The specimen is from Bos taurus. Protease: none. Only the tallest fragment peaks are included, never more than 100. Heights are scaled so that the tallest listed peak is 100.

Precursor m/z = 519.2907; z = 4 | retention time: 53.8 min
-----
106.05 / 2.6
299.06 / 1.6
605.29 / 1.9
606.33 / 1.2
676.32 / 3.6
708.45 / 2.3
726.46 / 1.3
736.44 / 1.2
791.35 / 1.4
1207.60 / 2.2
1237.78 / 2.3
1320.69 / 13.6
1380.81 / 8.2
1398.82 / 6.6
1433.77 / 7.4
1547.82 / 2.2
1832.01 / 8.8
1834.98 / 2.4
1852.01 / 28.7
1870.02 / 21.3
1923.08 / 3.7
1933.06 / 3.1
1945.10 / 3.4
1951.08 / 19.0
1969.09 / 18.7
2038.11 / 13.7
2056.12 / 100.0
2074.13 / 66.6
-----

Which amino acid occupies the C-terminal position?
Serine [S].

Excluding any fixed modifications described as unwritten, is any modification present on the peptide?
No modifications to list.

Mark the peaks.
106.05 y1 +S | 605.29 y5 | 676.32 y6 +A | 791.35 y7 +D | 1207.60 y10 +RFL | 1320.69 y11 +L | 1433.77 y12 +I | 1547.82 y13 +N | 1832.01 y15 +RK | 1945.10 y16 +I | 1398.82 b11 | 1870.02 b15 | 1969.09 b16 +V | 736.44 b6-18 | 1380.81 b11-18 | 1852.01 b15-18 | 1951.08 b16-18 | 2074.13 p

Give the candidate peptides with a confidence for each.
1) EIRKNILRFLDAERDVS (0.99)

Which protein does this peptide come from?
CMP-N-acetylneuraminate-poly-alpha-2,8-sialyltransferase (ST8SIA4, Q6ZXC9), residues 80 to 96.

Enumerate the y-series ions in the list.
y1, y5, y6, y7, y10, y11, y12, y13, y15 and y16.

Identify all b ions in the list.
b11, b15 and b16.